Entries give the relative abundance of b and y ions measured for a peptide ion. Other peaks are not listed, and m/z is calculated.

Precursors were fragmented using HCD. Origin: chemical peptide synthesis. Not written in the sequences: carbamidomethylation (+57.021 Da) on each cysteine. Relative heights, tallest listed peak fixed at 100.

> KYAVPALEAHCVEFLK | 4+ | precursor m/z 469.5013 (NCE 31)
147.113: 33 "y1"; 260.197: 15 "y2"; 363.203: 23 "b3"; 407.265: 11 "y3"; 462.271: 100 "b4";
466.737: 26 "y7^2"; 471.911: 25 "y12^3"; 502.255: 22 "y8^2"; 536.308: 4 "y4"; 566.776: 19 "y9^2";
623.318: 34 "y10^2"; 630.361: 26 "b6"; 635.376: 4 "y5"; 658.837: 26 "y11^2"; 707.363: 11 "y12^2";
795.407: 23 "y6"; 932.466: 12 "y7"; 1003.503: 10 "y8"; 1132.546: 4 "y9"

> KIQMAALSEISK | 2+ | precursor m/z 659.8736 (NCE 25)
147.113: 18 "y1"; 234.145: 62 "y2"; 242.186: 31 "b2"; 347.229: 25 "y3"; 370.245: 21 "b3";
378.725: 1 "b7^2"; 422.241: 1 "b8^2"; 476.271: 9 "y4"; 486.763: 3 "b9^2"; 501.285: 15 "b4";
539.284: 13 "y10^2"; 543.305: 3 "b10^2"; 563.304: 31 "y5"; 572.323: 20 "b5"; 586.821: 6 "b11^2";
595.826: 11 "y11^2"; 643.360: 18 "b6"; 676.388: 27 "y6"; 747.425: 39 "y7"; 756.444: 18 "b7";
818.462: 47 "y8"; 843.476: 7 "b8"; 949.502: 61 "y9"; 972.518: 29 "b9"; 1077.561: 100 "y10";
1085.602: 29 "b10"; 1172.634: 13 "b11"; 1190.645: 52 "y11"

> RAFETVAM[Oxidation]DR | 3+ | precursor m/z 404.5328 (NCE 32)
175.119: 42 "y1"; 228.146: 12 "b2"; 254.613: 6 "y4^2"; 290.146: 17 "y2"; 304.147: 1 "y5^2";
375.214: 49 "b3"; 437.181: 26 "y3"; 504.257: 75 "b4"; 508.218: 100 "y4"; 528.245: 1 "y9^2";
605.304: 67 "b5"; 607.287: 16 "y5"; 704.373: 7 "b6"; 708.334: 4 "y6"; 775.410: 1 "b7"

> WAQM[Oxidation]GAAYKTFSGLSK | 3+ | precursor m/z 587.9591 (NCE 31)
147.113: 86 "y1"; 234.145: 73 "y2"; 258.124: 32 "b2"; 347.229: 12 "y3"; 386.182: 13 "b3";
404.250: 17 "y4"; 434.250: 17 "y8^2"; 491.282: 40 "y5"; 515.782: 10 "y9^2"; 551.301: 12 "y10^2";
586.819: 8 "y11^2"; 615.330: 48 "y12^2"; 638.351: 44 "y6"; 688.848: 57 "y13^2"; 739.398: 96 "y7";
752.877: 44 "y14^2"; 788.395: 100 "y15^2"; 867.493: 28 "y8"; 1030.557: 21 "y9"; 1101.594: 19 "y10";
1229.652: 22 "y12"